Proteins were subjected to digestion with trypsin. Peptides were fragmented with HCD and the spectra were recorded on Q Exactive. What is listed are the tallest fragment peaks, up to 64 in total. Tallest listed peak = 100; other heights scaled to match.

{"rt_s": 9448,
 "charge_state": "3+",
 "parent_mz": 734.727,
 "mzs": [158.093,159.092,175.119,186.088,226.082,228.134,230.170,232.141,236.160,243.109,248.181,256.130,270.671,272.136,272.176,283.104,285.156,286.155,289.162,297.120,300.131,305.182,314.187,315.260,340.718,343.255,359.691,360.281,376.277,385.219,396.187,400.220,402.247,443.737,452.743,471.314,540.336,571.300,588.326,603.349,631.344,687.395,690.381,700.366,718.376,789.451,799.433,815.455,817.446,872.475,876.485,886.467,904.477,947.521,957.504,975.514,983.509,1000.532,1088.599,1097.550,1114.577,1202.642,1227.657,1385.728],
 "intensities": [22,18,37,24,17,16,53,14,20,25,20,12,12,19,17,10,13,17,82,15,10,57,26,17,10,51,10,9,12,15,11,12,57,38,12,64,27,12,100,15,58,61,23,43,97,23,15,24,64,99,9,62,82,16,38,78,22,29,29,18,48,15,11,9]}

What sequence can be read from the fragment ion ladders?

The precursor at m/z 734.727, charge 3+, has a neutral mass of 2201.159 Da.

With water plus a proton (19.018) as the starting point, the y ladder from the C-terminus reads:
y1 175.119: +156.101 = R
y2 232.141: +57.022 = G
y3 289.162: +57.021 = G
y4 402.247: +113.085 = L/I
y5 588.326: +186.079 = W
y6 687.395: +99.069 = V
y7 815.455: +128.060 = Q
y8 872.475: +57.020 = G
y9 1000.532: +128.057 = Q
y10 1114.577: +114.045 = N
y11 1227.657: +113.080 = L/I
y13 1385.728: +158.071 = tentatively A + S, or G + T, order unknown
Difference between MH+ and the last y ion: 816.44 = residues left unassigned

b series, reading in from the N-terminus, initial value a proton (1.007):
b1 343.255: +342.248 = L/I with the terminal +229.16
b2 471.314: +128.059 = Q
b3 631.344: +160.030 = C(+57.02)
b4 718.376: +87.032 = S
b5 817.446: +99.070 = V
b6 904.477: +87.031 = S
b7 975.514: +71.037 = A
b8 1088.599: +113.085 = L/I
b9 1202.642: +114.043 = N

Answer: the peptide is [TMT6plex]-IQC[Carbamidomethyl]SVSALNQGQVWIGGR, with calculated mass 2201.158 Da. Note that the steps do not separate L from I.

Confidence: firm
Fragment annotation:
158.093,y1-NH3
159.092,imm(W)
175.119,y1
186.088,QG internal
228.134,LN internal
230.170,intact tag
232.141,y2
243.109,NQ internal
272.136,y3-NH3
285.156,GQV internal
286.155,y5-NH3^2
289.162,y3
300.131,NQG internal
315.260,a1
343.255,b1
385.219,y4-NH3
402.247,y4
471.314,b2
571.300,y5-NH3
588.326,y5
603.349,a3
631.344,b3
687.395,y6
690.381,a4
700.366,b4-H2O
718.376,b4
789.451,a5
799.433,b5-H2O
815.455,y7
817.446,b5
872.475,y8
876.485,a6
886.467,b6-H2O
904.477,b6
947.521,a7
957.504,b7-H2O
975.514,b7
983.509,y9-NH3
1000.532,y9
1088.599,b8
1097.550,y10-NH3
1114.577,y10
1202.642,b9
1227.657,y11
1385.728,y13